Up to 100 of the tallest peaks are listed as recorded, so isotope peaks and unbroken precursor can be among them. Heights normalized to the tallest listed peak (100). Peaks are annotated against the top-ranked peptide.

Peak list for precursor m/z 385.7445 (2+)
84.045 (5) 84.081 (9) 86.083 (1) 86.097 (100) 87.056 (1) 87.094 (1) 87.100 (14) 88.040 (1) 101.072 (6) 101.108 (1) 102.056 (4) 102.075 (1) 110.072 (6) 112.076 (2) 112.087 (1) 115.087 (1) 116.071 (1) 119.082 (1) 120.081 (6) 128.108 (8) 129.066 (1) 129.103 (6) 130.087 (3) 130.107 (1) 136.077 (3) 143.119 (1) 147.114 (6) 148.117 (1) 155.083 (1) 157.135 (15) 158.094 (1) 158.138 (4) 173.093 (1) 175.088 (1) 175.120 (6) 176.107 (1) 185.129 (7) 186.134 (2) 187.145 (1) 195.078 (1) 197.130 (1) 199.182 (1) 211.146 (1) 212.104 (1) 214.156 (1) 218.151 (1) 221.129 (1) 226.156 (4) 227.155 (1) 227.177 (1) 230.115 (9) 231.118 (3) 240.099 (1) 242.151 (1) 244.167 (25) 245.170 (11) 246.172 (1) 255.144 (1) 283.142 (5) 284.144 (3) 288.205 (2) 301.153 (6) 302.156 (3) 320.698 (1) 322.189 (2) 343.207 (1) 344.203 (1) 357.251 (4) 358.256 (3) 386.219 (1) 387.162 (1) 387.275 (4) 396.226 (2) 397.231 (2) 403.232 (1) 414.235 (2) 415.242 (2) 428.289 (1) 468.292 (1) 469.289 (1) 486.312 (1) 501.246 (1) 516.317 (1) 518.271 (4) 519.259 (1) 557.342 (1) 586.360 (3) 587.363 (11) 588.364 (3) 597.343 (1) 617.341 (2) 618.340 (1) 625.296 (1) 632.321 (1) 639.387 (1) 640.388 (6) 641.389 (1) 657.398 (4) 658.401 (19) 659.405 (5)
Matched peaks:
y1	147.114
y2	244.167
y3	357.251
y5	586.360
y6	657.398
b2	185.129
b4	414.235
y1-H2O	129.103
y1-NH3	130.087
y2-H2O	226.156
y6-H2O	639.387
b4-H2O	396.226
a2	157.135
internal AT-H2O	155.083
internal AT	173.093
internal LP	211.146
internal TQ-H2O	212.104
internal QL-CO	214.156
internal TQ	230.115
internal QL	242.151
internal ATQ-H2O	283.142
internal ATQ	301.153
immonium Q-NH3	84.045
immonium K-NH3	84.081
immonium L/I	86.097
immonium Q	101.072
immonium K	101.108
immonium L/I M+1	87.100
immonium Q M+1	102.075
y1-H2O M+1	130.107
y1 M+1	148.117
a2 M+1	158.138
b2 M+1	186.134
internal TQ M+1	231.118
First choice: IATQLPK
Conf.: confident, 99%
Mods: none; Intensity explained: 61%; Backbone bonds with an ion: 5 of 6; Stretches of unproven order: T3-Q4

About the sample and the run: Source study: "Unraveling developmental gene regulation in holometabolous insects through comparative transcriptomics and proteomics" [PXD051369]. The sample derives from Bombyx mori. Recorded for this sample: material: whole animal; time: egg, freshly laid (white); stage: egg. The sample was digested using trypsin. Instrument = Orbitrap Exploris 480; fragmentation = HCD.